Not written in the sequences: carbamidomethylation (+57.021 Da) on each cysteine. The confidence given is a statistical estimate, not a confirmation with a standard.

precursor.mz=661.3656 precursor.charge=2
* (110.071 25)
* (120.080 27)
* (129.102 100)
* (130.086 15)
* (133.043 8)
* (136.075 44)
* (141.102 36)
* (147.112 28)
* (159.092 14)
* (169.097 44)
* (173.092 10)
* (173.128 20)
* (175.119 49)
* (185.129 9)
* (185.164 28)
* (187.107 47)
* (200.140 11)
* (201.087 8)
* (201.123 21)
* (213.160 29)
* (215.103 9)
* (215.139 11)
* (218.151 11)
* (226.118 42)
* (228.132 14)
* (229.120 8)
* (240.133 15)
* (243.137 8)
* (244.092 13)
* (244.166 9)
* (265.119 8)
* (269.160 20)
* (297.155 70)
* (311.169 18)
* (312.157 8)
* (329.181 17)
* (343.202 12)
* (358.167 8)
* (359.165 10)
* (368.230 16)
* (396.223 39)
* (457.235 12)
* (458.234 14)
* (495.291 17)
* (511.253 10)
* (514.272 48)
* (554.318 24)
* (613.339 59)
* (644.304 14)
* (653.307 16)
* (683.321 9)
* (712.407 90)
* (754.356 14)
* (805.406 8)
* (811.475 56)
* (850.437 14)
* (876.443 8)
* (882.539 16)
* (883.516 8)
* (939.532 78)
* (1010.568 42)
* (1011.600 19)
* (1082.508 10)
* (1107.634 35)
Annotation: 175.119 [y1 +R]; 343.202 [y3 +PA]; 514.272 [y5 +GN]; 613.339 [y6 +V]; 712.407 [y7 +V]; 811.475 [y8 +V]; 939.532 [y10 +GA]; 1010.568 [y11 +A]; 1107.634 [y12 +P]; 554.318 [y12 2+]; 215.103 [b2 +DV]; 312.157 [b3 +P]; 511.253 [b6 +AGA]; 187.107 [a2]; 226.118 [internal PAG]; 228.132 [internal GAV]; 297.155 [internal PAGA]; 396.223 [internal PAGAV]; 495.291 [internal PAGAVV]
Proposed peptide: DVPAGAVVVGNPAR
Conf.: secure, 99%
Formula: C57H96N18O18
Mass error: +1.2 ppm
Bond coverage: 9 of 13
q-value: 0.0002
Observed mass: 1320.717 Da
Residues whose order the peaks leave open: D1-V2, G5-A6, G10-N11, P12-A13

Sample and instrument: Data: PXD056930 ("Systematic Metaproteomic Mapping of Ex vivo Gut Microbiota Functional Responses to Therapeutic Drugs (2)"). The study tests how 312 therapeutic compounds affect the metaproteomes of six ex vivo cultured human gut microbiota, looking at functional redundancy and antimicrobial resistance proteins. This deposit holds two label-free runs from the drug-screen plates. Conditions of this sample: organism: human gut metagenome; material: feces (ex vivo cultured gut microbiota). Proteolysis was carried out with trypsin. How were the spectra acquired? On Orbitrap Exploris 480, using HCD.